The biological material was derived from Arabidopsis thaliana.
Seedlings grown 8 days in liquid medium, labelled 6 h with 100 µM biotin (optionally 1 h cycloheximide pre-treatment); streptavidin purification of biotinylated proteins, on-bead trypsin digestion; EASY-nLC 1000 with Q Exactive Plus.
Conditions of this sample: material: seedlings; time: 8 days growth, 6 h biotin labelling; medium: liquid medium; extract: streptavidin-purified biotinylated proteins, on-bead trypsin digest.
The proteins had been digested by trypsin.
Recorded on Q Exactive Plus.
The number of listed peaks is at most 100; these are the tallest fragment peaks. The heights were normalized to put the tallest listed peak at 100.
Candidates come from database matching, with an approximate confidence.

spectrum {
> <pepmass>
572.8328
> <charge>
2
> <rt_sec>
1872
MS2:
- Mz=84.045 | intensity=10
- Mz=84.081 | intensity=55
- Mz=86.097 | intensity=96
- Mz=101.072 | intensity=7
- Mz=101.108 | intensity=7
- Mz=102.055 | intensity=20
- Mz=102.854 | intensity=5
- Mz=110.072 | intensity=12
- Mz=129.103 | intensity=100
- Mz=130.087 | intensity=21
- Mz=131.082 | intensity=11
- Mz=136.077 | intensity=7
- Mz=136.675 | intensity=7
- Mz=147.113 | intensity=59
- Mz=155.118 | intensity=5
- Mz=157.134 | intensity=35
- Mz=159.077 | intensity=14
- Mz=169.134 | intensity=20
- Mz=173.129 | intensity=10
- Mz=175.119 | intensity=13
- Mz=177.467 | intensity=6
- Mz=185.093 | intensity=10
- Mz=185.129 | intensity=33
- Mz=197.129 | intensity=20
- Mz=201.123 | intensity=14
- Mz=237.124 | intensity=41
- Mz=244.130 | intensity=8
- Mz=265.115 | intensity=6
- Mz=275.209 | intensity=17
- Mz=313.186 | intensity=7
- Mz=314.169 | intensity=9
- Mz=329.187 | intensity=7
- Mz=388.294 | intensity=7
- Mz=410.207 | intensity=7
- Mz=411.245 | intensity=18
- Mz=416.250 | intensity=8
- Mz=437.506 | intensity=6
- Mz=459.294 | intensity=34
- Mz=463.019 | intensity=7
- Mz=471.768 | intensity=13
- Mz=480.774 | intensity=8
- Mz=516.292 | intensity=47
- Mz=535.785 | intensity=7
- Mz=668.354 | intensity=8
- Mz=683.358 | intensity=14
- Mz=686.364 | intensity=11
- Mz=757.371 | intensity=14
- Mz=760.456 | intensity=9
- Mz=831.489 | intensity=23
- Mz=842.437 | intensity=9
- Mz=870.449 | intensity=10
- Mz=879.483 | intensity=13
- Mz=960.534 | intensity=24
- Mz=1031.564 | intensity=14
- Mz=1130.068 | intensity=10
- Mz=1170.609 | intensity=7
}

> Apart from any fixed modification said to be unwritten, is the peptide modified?
Negative.

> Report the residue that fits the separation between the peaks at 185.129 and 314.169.
Subtraction gives 129.040, which matches the residue mass of glutamate (E) (129.043).

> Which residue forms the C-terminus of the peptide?
It is lysine (K).

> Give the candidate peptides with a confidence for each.
LAEAKDELKK
ID confidence: 99%

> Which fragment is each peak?
imm. E-H2O (84.045), imm. K-NH3 (84.081), imm. L/I (86.097), imm. K (101.108), imm. E (102.055), y1-H2O (129.103), y1-NH3 (130.087), y1 (147.113), a2 (157.134), b2 (185.129), internal KD (244.130), y2 (275.209), b3 (314.169), y3 (388.294), y7^2+ (416.250), y8-H2O^2+ (471.768), y8^2+ (480.774), y9^2+ (516.292), b7 (757.371), y6 (760.456), y7 (831.489), b8 (870.449), y8 (960.534), y9 (1031.564)

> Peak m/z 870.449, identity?
m/z: 870.449 | Ion: b8 | Description: the first 8 residues (LAEAKDEL), charge 1+